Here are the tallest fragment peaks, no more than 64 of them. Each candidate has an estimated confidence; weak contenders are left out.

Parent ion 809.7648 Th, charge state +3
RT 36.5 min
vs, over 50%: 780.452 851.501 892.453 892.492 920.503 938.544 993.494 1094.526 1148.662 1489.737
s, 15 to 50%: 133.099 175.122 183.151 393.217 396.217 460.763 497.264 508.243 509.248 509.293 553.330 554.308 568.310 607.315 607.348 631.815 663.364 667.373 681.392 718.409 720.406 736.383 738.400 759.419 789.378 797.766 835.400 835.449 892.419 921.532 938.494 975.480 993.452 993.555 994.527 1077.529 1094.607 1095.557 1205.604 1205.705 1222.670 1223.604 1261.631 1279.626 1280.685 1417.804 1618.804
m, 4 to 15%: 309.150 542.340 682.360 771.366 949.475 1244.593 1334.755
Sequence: IPQTLGAVASPIGQTTGDIVDAFR 99%
PTMs: none | Elemental formula: C107H175N29O35 | Monoisotopic mass: 2426.2805 Da | Bond coverage: 17 of 23 | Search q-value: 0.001 | Taxon: Opisthorchis viverrini | Neutral mass: 2426.273 Da
Peak identities: 892.453 = y8 | 780.452 = b8 | 993.494 = y9 | 920.503 = b10-H2O | 1094.526 = y10 | 1489.737 = y14 | 1148.662 = b12 | 938.544 = b10 | 851.501 = b9 | 720.406 = y6 | 1279.626 = y12 | 681.392 = b7 | 994.527 = y20++ | 1261.631 = y12-H2O | 607.315 = y5 | 1205.705 = b13 | 396.217 = int(PIGQ) | 183.151 = a2 | 393.217 = y3 | 553.330 = b5 | 921.532 = b10-NH3 | 1417.804 = b15-NH3 | 835.449 = y7 | 568.310 = int(PQTLGA) | 736.383 = y14-H2O++ | 975.480 = y9-H2O | 1205.604 = y11-NH3 | 663.364 = b7-H2O | 175.122 = y1 | 497.264 = y9++ | 508.243 = y4 | 631.815 = y12-NH3++ | 1077.529 = y10-NH3

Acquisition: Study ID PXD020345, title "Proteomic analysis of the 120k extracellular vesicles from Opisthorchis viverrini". The sample was sourced from Opisthorchis viverrini. The study characterises the proteome of purified 120k extracellular vesicles secreted by adult Opisthorchis viverrini liver flukes. The vesicles were split by sequential extraction into surface peptides released by trypsin shaving, intravesicular cargo proteins and membrane proteins. Cargo and membrane proteins were each run on a gel and cut into five slices. Conditions of this sample: material: 120k extracellular vesicles from adult worm excretory/secretory products; medium: RPMI 1640 with 1% glucose; extract: intravesicular cargo proteins (sonication release); fraction: gel slice 1. The peptides come from proteins digested with trypsin. MS used: TripleTOF 6600.